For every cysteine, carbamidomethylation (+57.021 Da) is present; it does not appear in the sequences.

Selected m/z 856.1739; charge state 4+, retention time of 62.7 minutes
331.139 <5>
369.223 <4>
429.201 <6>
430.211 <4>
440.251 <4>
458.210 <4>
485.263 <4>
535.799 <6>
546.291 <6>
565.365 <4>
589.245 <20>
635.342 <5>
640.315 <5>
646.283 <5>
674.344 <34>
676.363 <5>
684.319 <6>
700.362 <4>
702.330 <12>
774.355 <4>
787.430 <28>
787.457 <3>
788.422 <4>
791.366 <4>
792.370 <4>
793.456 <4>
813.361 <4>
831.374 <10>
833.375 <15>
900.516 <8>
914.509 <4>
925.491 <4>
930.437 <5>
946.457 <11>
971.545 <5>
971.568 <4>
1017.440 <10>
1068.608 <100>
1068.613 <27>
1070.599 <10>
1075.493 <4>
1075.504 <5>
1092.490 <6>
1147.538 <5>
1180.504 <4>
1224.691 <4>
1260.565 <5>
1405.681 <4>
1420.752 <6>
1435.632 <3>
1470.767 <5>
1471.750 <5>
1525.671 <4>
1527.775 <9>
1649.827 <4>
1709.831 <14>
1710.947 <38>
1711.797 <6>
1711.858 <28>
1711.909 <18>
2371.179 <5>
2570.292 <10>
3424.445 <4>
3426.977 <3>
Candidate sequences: {"MIPCSLMLEGEYGQSDICLGVPAIIGANGVEK": 0.90}
PTMs: only the fixed ones
Molecular formula: C147H241N37O48S4
Calculated monoisotopic mass: 3420.6438 Da
Precursor error: +6.6 ppm
Backbone bonds with an ion: 12 of 31
Protein: Malate dehydrogenase (D1631_07460, A0A3M7LBH1)
Protein positions: 247-278
Observed mass: 3420.666 Da
Residues the ladder does not order: M1-S5, G10-L19, G20-V21, G26-A27, N28-K32
What each peak is:
331.139 <5> ?
369.223 <4> ?
429.201 <6> ?
430.211 <4> internal-CLGV
440.251 <4> ?
458.210 <4> ?
485.263 <4> ?
535.799 <6> ?
546.291 <6> y5
565.365 <4> ?
589.245 <20> b5
635.342 <5> ?
640.315 <5> ?
646.283 <5> ?
674.344 <34> y7
676.363 <5> ?
684.319 <6> b6-18
700.362 <4> ?
702.330 <12> b6
774.355 <4> ?
787.430 <28> y8
787.457 <3> ?
788.422 <4> ?
791.366 <4> ?
792.370 <4> ?
793.456 <4> ?
813.361 <4> ?
831.374 <10> ?
833.375 <15> b7
900.516 <8> y9
914.509 <4> ?
925.491 <4> ?
930.437 <5> ?
946.457 <11> b8
971.545 <5> y10
971.568 <4> ?
1017.440 <10> ?
1068.608 <100> y11
1068.613 <27> ?
1070.599 <10> ?
1075.493 <4> b9
1075.504 <5> ?
1092.490 <6> ?
1147.538 <5> ?
1180.504 <4> ?
1224.691 <4> y13
1260.565 <5> ?
1405.681 <4> ?
1420.752 <6> ?
1435.632 <3> ?
1470.767 <5> ?
1471.750 <5> ?
1525.671 <4> ?
1527.775 <9> ?
1649.827 <4> ?
1709.831 <14> ?
1710.947 <38> ?
1711.797 <6> ?
1711.858 <28> ?
1711.909 <18> ?
2371.179 <5> ?
2570.292 <10> ?
3424.445 <4> ?
3426.977 <3> ?

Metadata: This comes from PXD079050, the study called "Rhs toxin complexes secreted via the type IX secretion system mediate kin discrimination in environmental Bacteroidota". The sample was obtained from Chryseobacterium nematophagum. Sample details: material: culture supernatant (secreted proteins); time: overnight culture; extract: TCA precipitation. The digesting enzyme was trypsin. Instrument used: timsTOF HT.